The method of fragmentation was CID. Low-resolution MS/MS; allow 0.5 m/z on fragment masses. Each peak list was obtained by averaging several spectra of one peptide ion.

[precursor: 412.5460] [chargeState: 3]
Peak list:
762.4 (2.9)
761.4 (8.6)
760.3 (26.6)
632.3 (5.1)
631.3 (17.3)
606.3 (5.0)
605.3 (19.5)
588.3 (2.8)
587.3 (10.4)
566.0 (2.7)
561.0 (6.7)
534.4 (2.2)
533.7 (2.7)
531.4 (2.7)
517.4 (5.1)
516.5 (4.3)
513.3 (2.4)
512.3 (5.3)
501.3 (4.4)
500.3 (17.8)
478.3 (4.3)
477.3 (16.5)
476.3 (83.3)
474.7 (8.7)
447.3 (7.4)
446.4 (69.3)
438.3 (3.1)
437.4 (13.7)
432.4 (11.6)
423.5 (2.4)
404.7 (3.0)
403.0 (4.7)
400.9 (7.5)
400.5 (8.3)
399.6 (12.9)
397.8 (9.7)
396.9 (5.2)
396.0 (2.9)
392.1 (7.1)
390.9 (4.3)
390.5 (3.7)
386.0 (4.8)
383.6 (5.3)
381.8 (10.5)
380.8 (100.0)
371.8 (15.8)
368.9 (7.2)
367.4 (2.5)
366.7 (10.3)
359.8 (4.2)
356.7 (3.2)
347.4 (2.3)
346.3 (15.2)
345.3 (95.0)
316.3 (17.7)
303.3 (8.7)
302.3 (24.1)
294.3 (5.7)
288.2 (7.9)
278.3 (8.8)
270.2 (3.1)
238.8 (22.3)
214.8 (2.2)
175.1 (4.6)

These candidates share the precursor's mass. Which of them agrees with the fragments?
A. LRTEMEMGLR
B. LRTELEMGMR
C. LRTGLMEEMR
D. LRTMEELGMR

Option A, LRTEMEMGLR. b and y ions matched: 17 for A, 7 for B, 6 for C and 13 for D.

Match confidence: almost certain, 99%
Annotated peaks:
mz,ion
175.1,y1+
238.8,y4++
288.2,y2+
316.3,b5++
345.3,y3+
371.8,b6-H2O++
380.8,b6++
437.4,b7-H2O++
446.4,b7++
474.7,b8++ or y8-H2O++
476.3,y4+
477.3,y4+ isotope
500.3,b4+
501.3,b4+ isotope
531.4,b9++
587.3,y5-H2O+
605.3,y5+
606.3,y5+ isotope
631.3,b5+
632.3,b5+ isotope
760.3,b6+
761.4,b6+ isotope